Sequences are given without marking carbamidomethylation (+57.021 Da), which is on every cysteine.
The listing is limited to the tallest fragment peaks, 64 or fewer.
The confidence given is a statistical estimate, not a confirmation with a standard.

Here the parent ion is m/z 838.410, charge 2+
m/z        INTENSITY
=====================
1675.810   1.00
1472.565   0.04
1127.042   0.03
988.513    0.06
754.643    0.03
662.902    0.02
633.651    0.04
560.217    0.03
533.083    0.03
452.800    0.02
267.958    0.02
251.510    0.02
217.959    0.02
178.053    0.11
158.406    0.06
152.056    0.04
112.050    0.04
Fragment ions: 988.513 y(10), 560.217 b(5), 1675.810 precursor
Top candidate: DCVNAKGEGMVLTGPK
Confidence in the match: 60%
Not ruled out: none
Precursor neutral mass: 1674.805 Da

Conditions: Derived from Escherichia coli. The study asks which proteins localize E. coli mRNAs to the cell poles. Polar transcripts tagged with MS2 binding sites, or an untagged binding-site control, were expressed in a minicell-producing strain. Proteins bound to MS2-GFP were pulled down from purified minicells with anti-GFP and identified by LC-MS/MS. Experimental condition: strain: chi1488 (minicell-producing); material: minicells (cell poles); extract: anti-GFP pull-down of MS2-GFP-bound RNA, on-bead tryptic digest. The digestion used trypsin. What were the spectra measured on? Q Exactive Plus. The peak lists were processed by MaxQuant, which moves fragments of known charge to their 1+ m/z.